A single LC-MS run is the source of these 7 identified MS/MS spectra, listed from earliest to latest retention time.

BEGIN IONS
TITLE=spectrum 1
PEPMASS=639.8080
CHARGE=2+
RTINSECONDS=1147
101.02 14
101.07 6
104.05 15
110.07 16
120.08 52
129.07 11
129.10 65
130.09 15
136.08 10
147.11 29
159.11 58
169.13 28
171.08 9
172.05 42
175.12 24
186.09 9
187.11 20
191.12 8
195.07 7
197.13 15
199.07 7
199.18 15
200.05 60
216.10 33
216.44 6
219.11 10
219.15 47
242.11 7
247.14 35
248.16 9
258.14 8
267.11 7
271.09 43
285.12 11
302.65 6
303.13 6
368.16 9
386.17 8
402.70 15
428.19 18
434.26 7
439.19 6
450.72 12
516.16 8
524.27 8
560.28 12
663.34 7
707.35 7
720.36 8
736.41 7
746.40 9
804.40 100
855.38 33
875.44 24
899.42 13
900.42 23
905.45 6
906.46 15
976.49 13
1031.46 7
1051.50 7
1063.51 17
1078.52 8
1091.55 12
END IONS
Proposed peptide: TNSTAPFGEQAR
Match probability: 99%
Modifications: none
Protein: carbonyl reductase (NADPH) (EmuJ_000113500, A0A087VYH2)
Species: Echinococcus multilocularis
Stretches of unproven order: T1-N2, G8-A11
Identified fragments: 175.12 = y1+, 560.28 = y5+, 707.35 = y6+, 804.40 = y7+, 402.70 = y7++, 875.44 = y8+, 976.49 = y9+, 1063.51 = y10+, 216.10 = b2+, 303.13 = b3+, 199.07 = b2-NH3+, 285.12 = b3-H2O+, 386.17 = b4-H2O+, 101.07 = Imm-Q, 120.08 = Imm-F

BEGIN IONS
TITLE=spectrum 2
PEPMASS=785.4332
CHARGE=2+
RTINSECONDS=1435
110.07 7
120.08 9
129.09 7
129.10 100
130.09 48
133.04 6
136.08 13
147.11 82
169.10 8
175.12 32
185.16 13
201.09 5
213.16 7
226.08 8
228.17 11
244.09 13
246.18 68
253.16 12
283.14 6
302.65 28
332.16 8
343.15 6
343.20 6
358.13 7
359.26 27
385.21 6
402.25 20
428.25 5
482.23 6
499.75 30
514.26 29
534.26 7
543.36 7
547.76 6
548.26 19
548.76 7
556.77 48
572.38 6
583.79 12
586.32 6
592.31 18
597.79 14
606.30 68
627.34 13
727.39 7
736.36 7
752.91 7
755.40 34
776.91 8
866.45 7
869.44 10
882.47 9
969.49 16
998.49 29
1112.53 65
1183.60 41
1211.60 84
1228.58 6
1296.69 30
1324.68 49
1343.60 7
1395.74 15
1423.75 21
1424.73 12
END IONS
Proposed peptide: LREDLQNENVIVK
Match probability: 99%
Modifications: none
Protein: Coatomer subunit beta (EmuJ_000777200, A0A068Y5X9)
Species: Echinococcus multilocularis
Stretches of unproven order: L1-E3
Identified fragments: 147.11 = y1+, 246.18 = y2+, 359.26 = y3+, 572.38 = y5+, 586.32 = y10++, 514.26 = b4+, 627.34 = b5+, 755.40 = b6+, 869.44 = b7+, 998.49 = b8+, 499.75 = b8++, 1112.53 = b9+, 556.77 = b9++, 1211.60 = b10+, 606.30 = b10++, 1324.68 = b11+, 1423.75 = b12+, 129.10 = y1-H2O+, 130.09 = y1-NH3+, 228.17 = y2-H2O+, 253.16 = b2-NH3+, 547.76 = b9-H2O++, 597.79 = b10-NH3++, 1183.60 = a10+, 1296.69 = a11+, 776.91 = parent-NH3++, 185.16 = internal VI-CO, 213.16 = internal VI, 226.08 = internal NE-H2O, 244.09 = internal NE, 358.13 = internal NEN

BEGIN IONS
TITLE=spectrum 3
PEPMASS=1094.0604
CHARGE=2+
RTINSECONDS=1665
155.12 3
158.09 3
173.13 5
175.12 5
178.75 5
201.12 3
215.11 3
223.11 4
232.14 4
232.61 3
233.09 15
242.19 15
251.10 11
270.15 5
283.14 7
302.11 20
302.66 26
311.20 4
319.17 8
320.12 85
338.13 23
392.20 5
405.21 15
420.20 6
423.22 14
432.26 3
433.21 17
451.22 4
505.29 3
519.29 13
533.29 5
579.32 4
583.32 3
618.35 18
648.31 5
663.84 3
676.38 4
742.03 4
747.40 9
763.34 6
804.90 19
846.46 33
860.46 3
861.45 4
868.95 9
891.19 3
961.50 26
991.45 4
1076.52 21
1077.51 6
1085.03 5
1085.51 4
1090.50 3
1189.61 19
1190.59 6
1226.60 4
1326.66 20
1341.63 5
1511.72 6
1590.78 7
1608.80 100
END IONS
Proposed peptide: YSSLKPGQHLDDVEVSISGR
Match probability: 99%
Modifications: none
Protein: Lysine--tRNA ligase (A0A068Y2T6)
Species: Echinococcus multilocularis
Stretches of unproven order: Y1-S2, G7-Q8
Identified fragments: 175.12 = y1+, 232.14 = y2+, 319.17 = y3+, 432.26 = y4+, 519.29 = y5+, 618.35 = y6+, 747.40 = y7+, 846.46 = y8+, 961.50 = y9+, 1076.52 = y10+, 1189.61 = y11+, 1326.66 = y12+, 663.84 = y12++, 1511.72 = y14+, 1608.80 = y15+, 804.90 = y15++, 868.95 = y16++, 251.10 = b2+, 338.13 = b3+, 451.22 = b4+, 579.32 = b5+, 676.38 = b6+, 861.45 = b8+, 1226.60 = b11+, 1341.63 = b12+, 158.09 = y1-NH3+, 215.11 = y2-NH3+, 1590.78 = y15-H2O+, 233.09 = b2-H2O+, 320.12 = b3-H2O+, 433.21 = b4-H2O+, 223.11 = a2+, 423.22 = a4+, 1085.03 = parent-H2O++, 173.13 = internal SL-CO, 201.12 = internal SL, 242.19 = internal LK, 283.14 = internal PGQ, 420.20 = internal PGQH, 533.29 = internal PGQHL, 648.31 = internal PGQHLD

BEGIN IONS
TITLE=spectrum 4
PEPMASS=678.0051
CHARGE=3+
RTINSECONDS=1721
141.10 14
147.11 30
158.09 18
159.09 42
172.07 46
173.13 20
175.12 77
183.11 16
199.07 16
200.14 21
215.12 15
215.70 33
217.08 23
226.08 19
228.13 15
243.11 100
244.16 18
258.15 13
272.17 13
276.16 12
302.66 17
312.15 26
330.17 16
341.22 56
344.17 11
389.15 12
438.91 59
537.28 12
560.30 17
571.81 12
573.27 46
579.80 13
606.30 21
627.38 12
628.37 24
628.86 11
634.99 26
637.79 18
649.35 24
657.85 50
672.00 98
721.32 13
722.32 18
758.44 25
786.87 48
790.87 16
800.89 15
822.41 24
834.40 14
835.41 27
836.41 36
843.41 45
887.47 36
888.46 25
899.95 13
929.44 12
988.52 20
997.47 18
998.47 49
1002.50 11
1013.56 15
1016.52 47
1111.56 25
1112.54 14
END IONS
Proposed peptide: ESIIC[Carbamidomethyl]DRRDEVVQAWR
Match probability: 99%
Modifications: carbamidomethylation on C5
Protein: Spectrin beta chain (EmuJ_000849000, A0A068YF82)
Species: Echinococcus multilocularis
Stretches of unproven order: I4-D6
Identified fragments: 175.12 = y1+, 560.30 = y4+, 758.44 = y6+, 887.47 = y7+, 1002.50 = y8+, 579.80 = y9++, 657.85 = y10++, 634.99 = y15+++, 217.08 = b2+, 330.17 = b3+, 573.27 = b9++, 637.79 = b10++, 800.89 = b13++, 836.41 = b14++, 929.44 = b15++, 158.09 = y1-NH3+, 344.17 = y2-NH3+, 649.35 = y10-NH3++, 786.87 = y12-NH3++, 843.41 = y13-NH3++, 899.95 = y14-NH3++, 199.07 = b2-H2O+, 312.15 = b3-H2O+, 672.00 = parent-H2O+++, 200.14 = internal VQ-CO, 228.13 = internal VQ, 389.15 = internal IC[Carbamidomethyl]D, 159.09 = Imm-W

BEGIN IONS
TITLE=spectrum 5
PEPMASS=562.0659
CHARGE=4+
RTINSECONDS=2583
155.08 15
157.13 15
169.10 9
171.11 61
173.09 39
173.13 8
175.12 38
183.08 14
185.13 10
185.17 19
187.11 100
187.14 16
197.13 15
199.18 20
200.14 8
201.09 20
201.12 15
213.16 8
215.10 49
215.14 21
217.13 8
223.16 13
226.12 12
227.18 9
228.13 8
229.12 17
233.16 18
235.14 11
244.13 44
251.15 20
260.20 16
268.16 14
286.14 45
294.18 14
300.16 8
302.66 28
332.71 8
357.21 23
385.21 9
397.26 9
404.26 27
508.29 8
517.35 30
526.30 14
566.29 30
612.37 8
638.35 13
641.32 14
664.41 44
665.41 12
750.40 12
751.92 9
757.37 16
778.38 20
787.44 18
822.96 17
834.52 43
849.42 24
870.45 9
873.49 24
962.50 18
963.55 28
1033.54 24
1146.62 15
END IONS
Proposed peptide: EALLGSIHTFNVEGLFITKR
Match probability: 90%
Modifications: none
Protein: 2',3'-cyclic-nucleotide 3'-phosphodiesterase (EmuJ_001200600, A0A068XUL0)
Species: Echinococcus multilocularis
Stretches of unproven order: E1-A2, L3-V12, G14-L15, T18-K19
Identified fragments: 175.12 = y1+, 404.26 = y3+, 517.35 = y4+, 664.41 = y5+, 332.71 = y5++, 834.52 = y7+, 963.55 = y8+, 201.09 = b2+, 183.08 = b2-H2O+, 173.09 = a2+, 286.14 = internal VEG, 300.16 = internal EGL

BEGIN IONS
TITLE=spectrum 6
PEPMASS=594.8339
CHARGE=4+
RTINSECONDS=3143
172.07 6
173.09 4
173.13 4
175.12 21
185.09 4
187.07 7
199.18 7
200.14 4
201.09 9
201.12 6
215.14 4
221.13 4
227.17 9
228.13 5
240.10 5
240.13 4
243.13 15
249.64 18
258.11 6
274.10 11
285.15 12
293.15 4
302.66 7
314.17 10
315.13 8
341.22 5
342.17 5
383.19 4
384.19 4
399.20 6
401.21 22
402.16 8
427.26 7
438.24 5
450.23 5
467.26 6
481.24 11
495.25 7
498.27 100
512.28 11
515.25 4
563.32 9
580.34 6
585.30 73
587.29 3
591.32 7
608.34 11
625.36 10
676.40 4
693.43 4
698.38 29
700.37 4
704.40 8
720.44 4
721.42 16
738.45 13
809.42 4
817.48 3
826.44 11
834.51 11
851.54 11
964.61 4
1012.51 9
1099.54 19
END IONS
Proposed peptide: NGLNLLLLLEAISGEQLSPPER
Match probability: 99%
Modifications: none
Protein: Alpha actinin sarcomeric (EmuJ_000856100, A0A068Y8Y2)
Species: Echinococcus multilocularis
Stretches of unproven order: N1-G2, E10-I12, G14-E15, P20-E21
Identified fragments: 175.12 = y1+, 401.21 = y3+, 498.27 = y4+, 249.64 = y4++, 585.30 = y5+, 293.15 = y5++, 698.38 = y6+, 826.44 = y7+, 1012.51 = y9+, 1099.54 = y10+, 172.07 = b2+, 285.15 = b3+, 399.20 = b4+, 512.28 = b5+, 625.36 = b6+, 738.45 = b7+, 851.54 = b8+, 964.61 = b9+, 384.19 = y3-NH3+, 481.24 = y4-NH3+, 809.42 = y7-NH3+, 495.25 = b5-NH3+, 608.34 = b6-NH3+, 720.44 = b7-H2O+, 721.42 = b7-NH3+, 834.51 = b8-NH3+, 173.09 = internal EA-CO, 173.13 = internal IS-CO, 185.09 = internal SP, 187.07 = internal GE, 199.18 = internal LL-CO, 200.14 = internal LN-CO, 201.09 = internal EA, 201.12 = internal IS, 215.14 = internal LE-CO, 227.17 = internal LL, 228.13 = internal LN, 240.10 = internal EQ-H2O, 243.13 = internal LE, 258.11 = internal EQ, 274.10 = internal SGE, 314.17 = internal LEA, 315.13 = internal GEQ, 402.16 = internal SGEQ, 427.26 = internal LLEA

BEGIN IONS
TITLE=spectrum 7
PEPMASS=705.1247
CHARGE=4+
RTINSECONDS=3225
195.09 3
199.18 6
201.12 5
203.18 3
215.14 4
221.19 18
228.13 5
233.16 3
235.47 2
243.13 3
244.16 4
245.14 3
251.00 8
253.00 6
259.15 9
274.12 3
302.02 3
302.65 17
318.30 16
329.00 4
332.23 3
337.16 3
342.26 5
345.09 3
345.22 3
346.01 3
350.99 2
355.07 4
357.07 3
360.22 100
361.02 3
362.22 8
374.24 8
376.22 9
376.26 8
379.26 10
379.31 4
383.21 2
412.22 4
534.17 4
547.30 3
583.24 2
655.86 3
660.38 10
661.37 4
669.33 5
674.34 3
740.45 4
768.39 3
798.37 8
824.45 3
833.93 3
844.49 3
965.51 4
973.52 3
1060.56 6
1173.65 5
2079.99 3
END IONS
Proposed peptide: GHAAPILYAAWAEVGHLSESELLNLR
Match probability: 90%
Modifications: none
Stretches of unproven order: G1-H2, P5-I6, A12-G15, S20-L22, L23-R26
Identified fragments: 844.49 = y7+, 973.52 = y8+, 1060.56 = y9+, 1173.65 = y10+, 655.86 = y11++, 833.93 = y15++, 195.09 = b2+, 337.16 = b4+, 547.30 = b6+, 660.38 = b7+, 412.22 = b8++, 965.51 = b10+, 768.39 = b22+++

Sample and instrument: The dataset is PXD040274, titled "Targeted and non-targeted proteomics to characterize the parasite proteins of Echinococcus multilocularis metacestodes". organism=Echinococcus multilocularis. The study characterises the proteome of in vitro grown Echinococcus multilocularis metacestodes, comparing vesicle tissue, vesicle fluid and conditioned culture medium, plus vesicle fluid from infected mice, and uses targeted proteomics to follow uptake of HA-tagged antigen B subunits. Vesicle tissue lysed in 8 M urea, reduced, alkylated, short SDS-PAGE, lane cut into five slices, in-gel trypsin digestion; nanoLC C18 40-min gradient on Q Exactive, data-dependent top-10 label-free acquisition. Recorded for this sample: material: metacestode vesicle tissue; method: nanoLC C18, Q Exactive, data-dependent label-free. Peptides were generated by digestion with trypsin. Fragmentation = HCD.